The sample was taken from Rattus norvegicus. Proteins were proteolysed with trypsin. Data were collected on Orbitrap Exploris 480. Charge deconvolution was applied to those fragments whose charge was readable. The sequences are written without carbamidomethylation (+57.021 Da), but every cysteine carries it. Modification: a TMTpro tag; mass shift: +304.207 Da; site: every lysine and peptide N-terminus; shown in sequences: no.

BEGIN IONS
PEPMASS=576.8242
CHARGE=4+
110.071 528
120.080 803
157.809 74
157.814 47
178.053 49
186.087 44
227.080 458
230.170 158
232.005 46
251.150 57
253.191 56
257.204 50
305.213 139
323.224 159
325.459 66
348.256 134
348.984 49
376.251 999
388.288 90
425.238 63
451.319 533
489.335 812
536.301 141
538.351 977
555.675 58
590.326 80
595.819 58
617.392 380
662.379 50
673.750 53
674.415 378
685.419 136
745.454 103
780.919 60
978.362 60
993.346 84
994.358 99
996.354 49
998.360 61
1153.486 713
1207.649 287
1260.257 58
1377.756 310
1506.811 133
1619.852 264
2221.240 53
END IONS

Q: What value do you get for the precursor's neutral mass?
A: (m/z − 1.00728) × 4 = 2303.268 Da.

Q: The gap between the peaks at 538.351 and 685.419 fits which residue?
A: The residue matching the gap of 147.068 is phenylalanine (F), residue mass 147.068.

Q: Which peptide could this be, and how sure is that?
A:
  AIQGATSHHLGQNFSK 99%

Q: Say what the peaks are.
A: 110.071: H immonium, 120.080: F immonium, 186.087: internal QG, 251.150: internal HL, 305.213: tag ion, 348.256: a1, 376.251: b1, 451.319: y1, 489.335: b2, 538.351: y2, 595.819: b9-NH3^2+, 617.392: b3, 674.415: b4, 685.419: y3, 745.454: b5, 1207.649: b9, 1377.756: b11, 1619.852: b13

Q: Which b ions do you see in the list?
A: b1, b2, b3, b4, b5, b9, b11 and b13.